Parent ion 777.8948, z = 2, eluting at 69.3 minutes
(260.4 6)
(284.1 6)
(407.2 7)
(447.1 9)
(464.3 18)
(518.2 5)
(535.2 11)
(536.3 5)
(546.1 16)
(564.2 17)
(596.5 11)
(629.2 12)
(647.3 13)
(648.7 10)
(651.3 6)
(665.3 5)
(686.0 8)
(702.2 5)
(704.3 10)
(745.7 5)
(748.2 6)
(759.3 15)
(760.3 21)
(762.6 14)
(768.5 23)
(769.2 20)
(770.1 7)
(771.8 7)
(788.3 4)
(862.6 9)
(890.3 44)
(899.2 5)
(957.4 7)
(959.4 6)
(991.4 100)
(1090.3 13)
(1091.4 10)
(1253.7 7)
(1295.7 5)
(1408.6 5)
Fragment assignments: {"260.4": "y2 +LK", "407.2": "y3 +F", "464.3": "y4 +G", "535.2": "y5 +A", "762.6": "y7 +NI", "890.3": "y9 +GA", "991.4": "y10 +T", "1090.3": "y11 +V", "1253.7": "y12 +Y", "564.2": "b5", "665.3": "b6 +T", "1295.7": "b13", "518.2": "y5-17", "284.1": "b3-18", "447.1": "b4-18", "647.3": "b6-18", "546.1": "b5-18 or y11^2+", "704.3": "b7-18 or y14-18^2+"}
Peptide call: EGDYVTGANIAGFLK
Reliability: high, 99%
Formula: C70H107N17O23 | Theoretical neutral mass: 1553.7726 Da | Error: +1.6 ppm | Intensity explained: 60% | Backbone bonds with an ion: 9 of 14 | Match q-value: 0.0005 | From protein: Glutamate dehydrogenase (SAMN02745229_00606, A0A1M5TS11) | Taxon: Butyrivibrio fibrisolvens | Measured neutral mass: 1553.775 Da | Order not fixed by the main ion series: E1-D3, G7-A8, N9-I10, L14-K15

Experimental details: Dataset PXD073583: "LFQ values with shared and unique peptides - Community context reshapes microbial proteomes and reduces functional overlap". Synthetic consortia of gut-derived bacteria were grown as single cultures, pairwise cultures and four-member communities in YCFA medium with wheat straw fiber or fructose as the carbon source. Proteomes of cell pellets and supernatants were profiled to test how community partners, versus carbon source, shape each species' protein abundance and functional overlap. Conditions of this sample: medium: YCFA medium. Protease for the digest: trypsin. The technique used to fragment the peptides was CID. MS2 resolution: low (0.5 m/z tolerance).